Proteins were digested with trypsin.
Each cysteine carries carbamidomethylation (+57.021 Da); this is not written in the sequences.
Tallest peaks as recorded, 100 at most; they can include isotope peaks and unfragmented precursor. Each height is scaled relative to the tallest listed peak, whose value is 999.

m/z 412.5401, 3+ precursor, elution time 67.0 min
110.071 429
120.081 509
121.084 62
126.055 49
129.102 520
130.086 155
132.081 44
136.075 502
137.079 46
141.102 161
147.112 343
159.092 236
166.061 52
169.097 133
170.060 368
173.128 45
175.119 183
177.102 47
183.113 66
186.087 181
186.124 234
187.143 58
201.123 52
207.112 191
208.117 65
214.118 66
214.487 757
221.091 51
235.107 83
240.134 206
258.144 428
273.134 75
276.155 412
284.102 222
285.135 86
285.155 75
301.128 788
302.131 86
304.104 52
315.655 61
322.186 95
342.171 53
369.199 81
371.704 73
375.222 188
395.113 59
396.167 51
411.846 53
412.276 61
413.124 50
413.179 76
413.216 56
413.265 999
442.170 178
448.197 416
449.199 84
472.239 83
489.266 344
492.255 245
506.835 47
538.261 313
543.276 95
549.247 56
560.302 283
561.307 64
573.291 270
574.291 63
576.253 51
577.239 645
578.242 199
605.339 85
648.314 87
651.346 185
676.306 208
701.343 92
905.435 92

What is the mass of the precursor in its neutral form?
Neutral mass: 1234.598 Da; formula: (m/z − 1.00728) × 3.

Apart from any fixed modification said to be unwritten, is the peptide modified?
No, nothing to report.

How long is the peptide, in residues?
Length: 10 residues.

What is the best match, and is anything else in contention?
#1 YHFEVANVEK, 0.99

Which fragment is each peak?
301.128 (b2), 577.239 (b4), 129.102 (y1-H2O), 120.081 (Imm-F), 136.075 (Imm-Y), 110.071 (Imm-H), 258.144 (y2-H2O), 448.197 (b3), 276.155 (y2), 489.266 (y4), 147.112 (y1), 560.302 (y5), 186.124 (internal-NV-CO), 676.306 (b5), 578.242 (b4 M+1), 375.222 (y3), 186.087 (internal-AN), 130.086 (y1-NH3), 543.276 (y5-NH3), 648.314 (a5), 285.135 (internal-HF), 302.131 (b2 M+1), 449.199 (b3 M+1), 472.239 (y4-NH3), 285.155 (internal-VAN), 273.134 (a2), 214.118 (internal-NV), 561.307 (y5 M+1), 121.084 (Imm-F M+1), 549.247 (a4), 137.079 (Imm-Y M+1)

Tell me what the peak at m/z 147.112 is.
The m/z 147.112 peak is y1, meaning the last residue (K), charge 1+.